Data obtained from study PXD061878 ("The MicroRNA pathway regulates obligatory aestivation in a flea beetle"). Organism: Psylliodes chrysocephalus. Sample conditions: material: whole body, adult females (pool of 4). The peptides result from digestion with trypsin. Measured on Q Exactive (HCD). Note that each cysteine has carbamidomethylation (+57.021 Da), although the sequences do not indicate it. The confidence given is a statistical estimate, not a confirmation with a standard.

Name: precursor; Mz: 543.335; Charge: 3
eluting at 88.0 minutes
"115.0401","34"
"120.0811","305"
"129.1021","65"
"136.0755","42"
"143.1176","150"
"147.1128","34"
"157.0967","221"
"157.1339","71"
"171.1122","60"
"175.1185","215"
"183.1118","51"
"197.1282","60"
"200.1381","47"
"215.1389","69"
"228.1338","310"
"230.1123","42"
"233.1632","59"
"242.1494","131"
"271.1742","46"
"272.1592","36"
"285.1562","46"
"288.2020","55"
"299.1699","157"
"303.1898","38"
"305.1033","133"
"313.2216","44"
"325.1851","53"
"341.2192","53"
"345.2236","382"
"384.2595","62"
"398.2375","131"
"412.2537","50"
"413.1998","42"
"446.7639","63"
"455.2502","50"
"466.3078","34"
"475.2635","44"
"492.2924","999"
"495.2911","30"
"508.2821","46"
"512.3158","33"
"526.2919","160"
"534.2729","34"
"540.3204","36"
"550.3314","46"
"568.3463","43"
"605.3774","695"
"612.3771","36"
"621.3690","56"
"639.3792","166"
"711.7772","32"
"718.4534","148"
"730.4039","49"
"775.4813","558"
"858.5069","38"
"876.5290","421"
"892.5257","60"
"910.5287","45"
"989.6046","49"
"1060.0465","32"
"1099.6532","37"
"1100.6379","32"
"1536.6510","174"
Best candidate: VGAIGIGALTGLIFGLR
Assignment confidence: near certain
PTMs: none; Theoretical neutral mass: 1626.9821 Da; Cleavages seen: 14 of 16; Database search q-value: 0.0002; From protein: MICOS complex subunit (PSYICH_LOCUS14930, A0A9P0GNQ3); Protein positions: 120-136; Observed mass: 1626.983 Da
Interpreted peaks: 175.1185 y1 +R, 288.2020 y2 +L, 345.2236 y3 +G, 492.2924 y4 +F, 605.3774 y5 +I, 303.1898 y5²⁺, 718.4534 y6 +L, 775.4813 y7 +G, 876.5290 y8 +T, 989.6046 y9 +L, 157.0967 b2 +VG, 228.1338 b3 +A, 341.2192 b4 +I, 398.2375 b5 +G, 568.3463 b7 +IG, 639.3792 b8 +A, 910.5287 b11 +LTG, 271.1742 y2-NH3, 475.2635 y4-NH3, 858.5069 y8-H2O, 1099.6532 y11-H2O, 1100.6379 y11-NH3, 550.3314 b7-H2O, 621.3690 b8-H2O, 892.5257 b11-H2O, 129.1021 a2, 200.1381 a3, 313.2216 a4, 143.1176 int IG-CO, 171.1122 int IG, 197.1282 int LT-H2O, 215.1389 int LT, 242.1494 int GAI, 272.1592 int LTG, 299.1699 int GAIG, 120.0811 immonium F